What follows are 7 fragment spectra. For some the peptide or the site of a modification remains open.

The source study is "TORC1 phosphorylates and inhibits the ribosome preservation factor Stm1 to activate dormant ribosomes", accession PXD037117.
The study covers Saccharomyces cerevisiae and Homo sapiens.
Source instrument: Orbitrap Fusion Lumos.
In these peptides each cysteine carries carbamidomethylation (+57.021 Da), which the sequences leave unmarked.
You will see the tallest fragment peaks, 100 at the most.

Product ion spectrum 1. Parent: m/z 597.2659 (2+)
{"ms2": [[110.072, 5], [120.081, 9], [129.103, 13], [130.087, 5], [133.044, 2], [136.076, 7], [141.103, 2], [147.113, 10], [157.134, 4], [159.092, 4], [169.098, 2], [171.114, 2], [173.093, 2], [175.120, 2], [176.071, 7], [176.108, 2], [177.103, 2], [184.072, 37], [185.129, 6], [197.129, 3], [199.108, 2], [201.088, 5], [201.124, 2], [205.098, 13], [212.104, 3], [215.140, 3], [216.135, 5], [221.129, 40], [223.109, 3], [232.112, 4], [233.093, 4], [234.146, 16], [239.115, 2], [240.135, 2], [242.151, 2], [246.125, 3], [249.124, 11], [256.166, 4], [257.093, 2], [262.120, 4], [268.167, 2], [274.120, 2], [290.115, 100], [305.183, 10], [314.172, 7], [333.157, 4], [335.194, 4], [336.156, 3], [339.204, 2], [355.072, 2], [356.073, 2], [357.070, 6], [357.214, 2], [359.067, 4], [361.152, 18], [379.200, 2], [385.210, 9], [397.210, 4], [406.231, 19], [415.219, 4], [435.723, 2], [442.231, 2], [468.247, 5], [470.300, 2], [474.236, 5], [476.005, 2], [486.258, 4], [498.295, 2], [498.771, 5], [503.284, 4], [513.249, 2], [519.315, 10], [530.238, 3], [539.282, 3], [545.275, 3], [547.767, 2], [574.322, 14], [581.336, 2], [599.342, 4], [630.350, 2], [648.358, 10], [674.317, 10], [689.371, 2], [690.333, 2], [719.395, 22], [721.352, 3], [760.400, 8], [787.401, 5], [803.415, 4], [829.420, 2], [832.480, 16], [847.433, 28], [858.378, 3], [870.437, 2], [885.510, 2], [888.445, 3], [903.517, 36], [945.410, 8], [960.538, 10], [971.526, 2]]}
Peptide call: TFSWAS[Phospho]VTSK 98%
Labelled peaks:
* 120.081 = F immonium
* 129.103 = y1-H2O
* 130.087 = y1-NH3
* 147.113 = y1
* 159.092 = W immonium
* 216.135 = y2-H2O
* 221.129 = a2
* 234.146 = y2
* 249.124 = b2
* 335.194 = y3
* 336.156 = b3
* 503.284 = y5-H3PO4
* 574.322 = y6-H3PO4
* 760.400 = y7-H3PO4
* 847.433 = y8-H3PO4
* 858.378 = y7
* 945.410 = y8

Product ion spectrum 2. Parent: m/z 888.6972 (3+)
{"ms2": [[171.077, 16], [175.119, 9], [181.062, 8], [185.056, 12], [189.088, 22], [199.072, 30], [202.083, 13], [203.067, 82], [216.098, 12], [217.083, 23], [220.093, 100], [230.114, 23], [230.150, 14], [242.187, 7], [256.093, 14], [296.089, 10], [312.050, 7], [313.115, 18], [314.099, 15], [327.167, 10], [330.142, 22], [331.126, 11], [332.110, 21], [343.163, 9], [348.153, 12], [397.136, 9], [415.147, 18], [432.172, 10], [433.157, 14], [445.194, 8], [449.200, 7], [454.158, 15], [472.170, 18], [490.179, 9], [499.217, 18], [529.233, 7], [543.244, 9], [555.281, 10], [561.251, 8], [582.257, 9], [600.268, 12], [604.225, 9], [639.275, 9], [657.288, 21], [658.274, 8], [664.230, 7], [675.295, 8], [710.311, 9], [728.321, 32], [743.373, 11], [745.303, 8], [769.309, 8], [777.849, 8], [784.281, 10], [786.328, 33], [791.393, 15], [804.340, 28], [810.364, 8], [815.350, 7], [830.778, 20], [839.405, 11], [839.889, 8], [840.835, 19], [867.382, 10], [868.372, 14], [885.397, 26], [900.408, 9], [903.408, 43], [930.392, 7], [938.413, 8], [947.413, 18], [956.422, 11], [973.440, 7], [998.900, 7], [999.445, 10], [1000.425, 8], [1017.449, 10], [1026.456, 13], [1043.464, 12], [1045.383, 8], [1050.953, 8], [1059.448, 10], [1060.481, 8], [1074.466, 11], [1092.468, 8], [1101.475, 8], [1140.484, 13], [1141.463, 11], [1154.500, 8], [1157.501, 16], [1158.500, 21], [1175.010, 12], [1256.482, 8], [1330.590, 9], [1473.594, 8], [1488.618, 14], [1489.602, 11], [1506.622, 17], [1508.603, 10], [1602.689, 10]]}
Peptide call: ESDTKNEVNGTSEDIKS[Phospho]EGDTQSN 99%
Labelled peaks:
* 189.088 = a2
* 199.072 = b2-H2O
* 202.083 = y2-H2O
* 203.067 = y2-NH3
* 216.098 = QS internal
* 217.083 = b2
* 220.093 = y2
* 230.114 = TQ internal
* 230.150 = TK internal
* 242.187 = IK internal
* 314.099 = b3-H2O
* 330.142 = y3-H2O
* 331.126 = y3-NH3
* 332.110 = b3
* 343.163 = NEV internal
* 348.153 = y3
* 415.147 = b4-H2O
* 432.172 = y4-NH3
* 433.157 = b4
* 445.194 = SEDI internal
* 449.200 = y4
* 529.233 = b10-NH3++
* 543.244 = b5-H2O
* 561.251 = b5
* 604.225 = y6-NH3
* 657.288 = b6-H2O
* 658.274 = b6-NH3
* 675.295 = b6
* 745.303 = y13++
* 786.328 = b7-H2O
* 804.340 = b7
* 810.364 = b15++
* 885.397 = b8-H2O
* 903.408 = b8
* 947.413 = y9-H3PO4
* 973.440 = b18-H3PO4++
* 999.445 = b9-H2O
* 1000.425 = b9-NH3
* 1017.449 = b9
* 1045.383 = y9
* 1050.953 = b19++
* 1059.448 = b20-H3PO4++
* 1060.481 = y10-H3PO4
* 1074.466 = b10
* 1141.463 = y10-NH3
* 1157.501 = b11-H2O
* 1158.500 = b11-H2O 13C
* 1256.482 = y11-NH3
* 1488.618 = b14-H2O
* 1489.602 = b14-H2O 13C
* 1506.622 = b14
* 1602.689 = b15-NH3

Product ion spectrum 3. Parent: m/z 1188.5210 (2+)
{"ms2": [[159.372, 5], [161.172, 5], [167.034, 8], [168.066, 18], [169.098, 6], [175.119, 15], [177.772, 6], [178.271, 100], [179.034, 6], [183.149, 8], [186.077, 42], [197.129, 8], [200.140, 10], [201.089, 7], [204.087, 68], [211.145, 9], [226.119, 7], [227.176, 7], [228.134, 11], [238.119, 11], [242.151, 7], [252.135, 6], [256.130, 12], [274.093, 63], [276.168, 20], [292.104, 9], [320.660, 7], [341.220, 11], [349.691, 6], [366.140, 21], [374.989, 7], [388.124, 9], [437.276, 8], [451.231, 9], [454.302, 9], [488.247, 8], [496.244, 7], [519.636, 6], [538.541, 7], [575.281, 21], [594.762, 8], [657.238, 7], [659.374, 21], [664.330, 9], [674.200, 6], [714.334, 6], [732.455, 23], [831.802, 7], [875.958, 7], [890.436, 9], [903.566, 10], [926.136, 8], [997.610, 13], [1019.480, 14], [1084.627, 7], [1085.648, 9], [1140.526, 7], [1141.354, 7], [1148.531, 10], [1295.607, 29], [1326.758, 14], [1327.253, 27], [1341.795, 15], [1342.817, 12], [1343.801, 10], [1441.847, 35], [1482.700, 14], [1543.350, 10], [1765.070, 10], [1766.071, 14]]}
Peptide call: no confident match

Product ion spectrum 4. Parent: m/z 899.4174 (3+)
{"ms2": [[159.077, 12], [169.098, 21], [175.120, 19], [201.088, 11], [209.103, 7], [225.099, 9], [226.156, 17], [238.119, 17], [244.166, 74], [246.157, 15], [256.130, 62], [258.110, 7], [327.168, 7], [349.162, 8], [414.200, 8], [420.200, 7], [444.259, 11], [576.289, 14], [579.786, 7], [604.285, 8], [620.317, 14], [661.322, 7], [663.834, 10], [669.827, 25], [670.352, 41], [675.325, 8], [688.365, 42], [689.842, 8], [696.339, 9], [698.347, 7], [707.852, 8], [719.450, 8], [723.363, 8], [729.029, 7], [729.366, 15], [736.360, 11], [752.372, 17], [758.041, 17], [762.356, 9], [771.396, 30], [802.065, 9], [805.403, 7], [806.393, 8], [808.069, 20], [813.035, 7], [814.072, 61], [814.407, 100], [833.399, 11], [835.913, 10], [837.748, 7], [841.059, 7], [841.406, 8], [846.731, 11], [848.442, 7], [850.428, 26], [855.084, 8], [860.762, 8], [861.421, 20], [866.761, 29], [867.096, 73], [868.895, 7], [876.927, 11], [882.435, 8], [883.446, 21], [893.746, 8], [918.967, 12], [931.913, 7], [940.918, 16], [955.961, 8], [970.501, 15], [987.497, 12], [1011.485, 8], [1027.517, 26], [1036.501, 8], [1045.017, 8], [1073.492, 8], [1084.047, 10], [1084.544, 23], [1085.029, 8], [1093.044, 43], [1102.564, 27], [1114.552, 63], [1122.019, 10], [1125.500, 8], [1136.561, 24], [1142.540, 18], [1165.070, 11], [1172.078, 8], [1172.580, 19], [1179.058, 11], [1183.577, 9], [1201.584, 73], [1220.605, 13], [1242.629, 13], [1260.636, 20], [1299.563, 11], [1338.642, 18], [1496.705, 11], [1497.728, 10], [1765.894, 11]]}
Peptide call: SAPASPNHAGVLSAHSSGAQT[Phospho]PESLSR 90%
Labelled peaks:
* 159.077 = b2
* 169.098 = AP internal
* 175.120 = y1
* 209.103 = HA internal
* 225.099 = HS internal
* 238.119 = b3-H2O
* 256.130 = b3
* 327.168 = b4
* 349.162 = PNH internal
* 414.200 = b5
* 420.200 = PNHA internal
* 444.259 = y4-H2O
* 576.289 = PNHAGV internal
* 604.285 = PASPNH internal
* 669.827 = y13-H3PO4++
* 670.352 = y6-H2O
* 688.365 = y6
* 762.356 = b8
* 771.396 = y7-H3PO4
* 805.403 = y16-H3PO4++
* 833.399 = b9
* 841.406 = b19-H2O++
* 846.731 = y25+++
* 866.761 = precursor-H3PO4+++
* 867.096 = precursor-H3PO4+++ 13C
* 883.446 = y18-H3PO4++
* 893.746 = precursor-NH3+++
* 918.967 = y19-H3PO4++
* 955.961 = b21-H3PO4++
* 970.501 = y9-H3PO4
* 987.497 = y20-H3PO4++
* 1027.517 = y10-H3PO4
* 1093.044 = y22-H3PO4++
* 1102.564 = b12
* 1114.552 = y11-H3PO4
* 1125.500 = y10
* 1136.561 = y23-H3PO4++
* 1172.078 = y24-H3PO4++
* 1172.580 = b13-NH3
* 1201.584 = y12-H3PO4
* 1220.605 = y25-H3PO4++
* 1242.629 = b14-H2O
* 1260.636 = b14
* 1299.563 = y12
* 1338.642 = y13-H3PO4
* 1496.705 = y15-H3PO4
* 1497.728 = y15-H3PO4 13C
* 1765.894 = y18-H3PO4

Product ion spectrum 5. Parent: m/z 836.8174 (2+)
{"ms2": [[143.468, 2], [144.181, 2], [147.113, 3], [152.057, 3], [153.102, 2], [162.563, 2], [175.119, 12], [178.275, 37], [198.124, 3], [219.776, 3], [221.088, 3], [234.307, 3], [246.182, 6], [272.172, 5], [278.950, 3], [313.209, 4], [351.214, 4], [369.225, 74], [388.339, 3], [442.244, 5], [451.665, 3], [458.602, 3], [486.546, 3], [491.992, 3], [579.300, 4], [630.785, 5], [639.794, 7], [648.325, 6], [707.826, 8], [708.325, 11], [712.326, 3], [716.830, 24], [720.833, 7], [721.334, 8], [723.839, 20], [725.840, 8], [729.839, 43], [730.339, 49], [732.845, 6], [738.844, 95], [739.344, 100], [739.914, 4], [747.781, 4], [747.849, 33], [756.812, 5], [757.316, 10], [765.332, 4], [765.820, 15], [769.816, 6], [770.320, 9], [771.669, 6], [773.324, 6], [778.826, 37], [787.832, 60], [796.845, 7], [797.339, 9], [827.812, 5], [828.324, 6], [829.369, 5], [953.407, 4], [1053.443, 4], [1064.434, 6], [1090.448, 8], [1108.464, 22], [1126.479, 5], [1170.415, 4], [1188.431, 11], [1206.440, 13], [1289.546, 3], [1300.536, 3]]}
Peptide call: TPSRHS[Phospho]CSGSS[Phospho]PPR 75%; or T[Phospho]PSRHSCSGSS[Phospho]PPR 10%
The site of the modification is ambiguous.
Labelled peaks for the first candidate:
* 175.119 = y1
* 272.172 = y2
* 351.214 = y3-H2O
* 369.225 = y3
* 442.244 = b4
* 579.300 = b5
* 648.325 = b6-H3PO4
* 787.832 = precursor-H3PO4++
* 827.812 = precursor-H2O++
* 828.324 = precursor-H2O++ 13C
* 829.369 = y8-H3PO4
* 1206.440 = b11-H3PO4

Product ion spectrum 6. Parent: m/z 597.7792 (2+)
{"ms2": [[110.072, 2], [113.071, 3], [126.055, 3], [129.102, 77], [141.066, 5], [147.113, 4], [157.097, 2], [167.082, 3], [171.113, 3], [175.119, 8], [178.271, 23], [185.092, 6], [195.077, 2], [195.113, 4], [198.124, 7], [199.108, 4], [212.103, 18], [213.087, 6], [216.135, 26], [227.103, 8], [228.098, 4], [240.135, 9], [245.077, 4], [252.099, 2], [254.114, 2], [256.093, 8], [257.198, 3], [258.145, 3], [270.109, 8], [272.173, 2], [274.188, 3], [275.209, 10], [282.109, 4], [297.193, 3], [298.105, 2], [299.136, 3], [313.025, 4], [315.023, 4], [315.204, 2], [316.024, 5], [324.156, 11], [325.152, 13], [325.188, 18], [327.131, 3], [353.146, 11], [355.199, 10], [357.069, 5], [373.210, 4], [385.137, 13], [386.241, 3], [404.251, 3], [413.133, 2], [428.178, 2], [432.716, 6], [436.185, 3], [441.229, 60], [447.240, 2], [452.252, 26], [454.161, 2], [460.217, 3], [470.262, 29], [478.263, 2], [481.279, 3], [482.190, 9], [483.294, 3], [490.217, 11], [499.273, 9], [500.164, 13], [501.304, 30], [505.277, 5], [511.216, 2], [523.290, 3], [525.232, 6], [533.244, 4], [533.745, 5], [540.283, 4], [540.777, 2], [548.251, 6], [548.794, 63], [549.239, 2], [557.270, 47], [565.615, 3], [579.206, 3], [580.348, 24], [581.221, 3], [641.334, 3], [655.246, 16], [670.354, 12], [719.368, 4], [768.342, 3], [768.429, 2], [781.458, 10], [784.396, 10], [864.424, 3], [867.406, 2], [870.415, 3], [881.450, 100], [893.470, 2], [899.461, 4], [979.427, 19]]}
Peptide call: SKPNLPS[Phospho]ESR 55%; or SKPNLPSES[Phospho]R 40%
The site of the modification is ambiguous.
Labelled peaks for the first candidate:
* 175.119 = y1
* 198.124 = b2-H2O
* 199.108 = b2-NH3
* 212.103 = PN internal
* 216.135 = b2
* 325.188 = PNL internal
* 441.229 = y8-H3PO4++
* 460.217 = y4-H3PO4
* 490.217 = y8++
* 505.277 = y9-H3PO4++
* 523.290 = b5-NH3
* 548.794 = precursor-H3PO4++
* 557.270 = y5-H3PO4
* 655.246 = y5
* 670.354 = y6-H3PO4
* 784.396 = y7-H3PO4
* 881.450 = y8-H3PO4
* 979.427 = y8

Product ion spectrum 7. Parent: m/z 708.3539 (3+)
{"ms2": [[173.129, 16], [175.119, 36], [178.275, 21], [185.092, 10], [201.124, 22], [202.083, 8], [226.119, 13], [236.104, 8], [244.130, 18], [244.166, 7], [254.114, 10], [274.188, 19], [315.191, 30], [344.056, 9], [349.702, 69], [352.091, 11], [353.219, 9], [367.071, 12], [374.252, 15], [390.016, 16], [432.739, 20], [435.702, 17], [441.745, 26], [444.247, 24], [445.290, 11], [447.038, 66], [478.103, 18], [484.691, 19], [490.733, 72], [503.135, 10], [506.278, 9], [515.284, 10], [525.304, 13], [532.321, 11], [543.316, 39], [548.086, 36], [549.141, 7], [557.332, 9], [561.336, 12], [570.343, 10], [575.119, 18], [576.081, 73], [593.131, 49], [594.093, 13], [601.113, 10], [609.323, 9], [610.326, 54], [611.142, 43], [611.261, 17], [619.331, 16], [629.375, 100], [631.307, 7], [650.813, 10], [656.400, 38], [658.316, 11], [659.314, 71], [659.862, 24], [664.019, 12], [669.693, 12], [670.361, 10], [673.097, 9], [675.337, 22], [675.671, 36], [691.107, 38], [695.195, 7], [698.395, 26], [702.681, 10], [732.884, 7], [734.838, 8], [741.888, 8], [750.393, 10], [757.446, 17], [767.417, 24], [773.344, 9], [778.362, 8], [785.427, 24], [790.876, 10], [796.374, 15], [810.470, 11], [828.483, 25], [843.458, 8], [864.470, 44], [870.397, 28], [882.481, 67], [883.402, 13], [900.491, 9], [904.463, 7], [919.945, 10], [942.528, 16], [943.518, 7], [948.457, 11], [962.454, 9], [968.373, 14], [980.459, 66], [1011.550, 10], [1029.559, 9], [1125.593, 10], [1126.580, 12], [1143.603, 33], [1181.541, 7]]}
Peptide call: VTDKVLTANSNPSS[Phospho]PSAAKR 99%
Labelled peaks:
* 173.129 = a2
* 175.119 = y1
* 185.092 = PS internal
* 201.124 = b2
* 202.083 = NS internal
* 244.130 = DK internal
* 315.191 = y6++
* 349.702 = y7-H3PO4++
* 352.091 = PSS[Phospho] internal
* 374.252 = y3
* 441.745 = y9-H3PO4++
* 444.247 = b4
* 445.290 = y4
* 490.733 = y9++
* 506.278 = b10-H2O++
* 515.284 = b10++
* 525.304 = b5-H2O
* 532.321 = y5
* 543.316 = b5
* 629.375 = y6
* 656.400 = b6
* 675.337 = y19+++
* 675.671 = y19+++ 13C
* 698.395 = y7-H3PO4
* 702.681 = precursor-NH3+++
* 741.888 = y15-H3PO4++
* 757.446 = b7
* 778.362 = y7-H2O
* 785.427 = y8-H3PO4
* 790.876 = y15++
* 796.374 = y7
* 810.470 = b8-H2O
* 828.483 = b8
* 882.481 = y9-H3PO4
* 883.402 = y8
* 904.463 = y17++
* 942.528 = b9
* 943.518 = b9 13C
* 962.454 = y9-H2O
* 980.459 = y9
* 1011.550 = b10-H2O
* 1029.559 = b10
* 1125.593 = b11-H2O
* 1126.580 = b11-NH3
* 1143.603 = b11
* 1181.541 = y11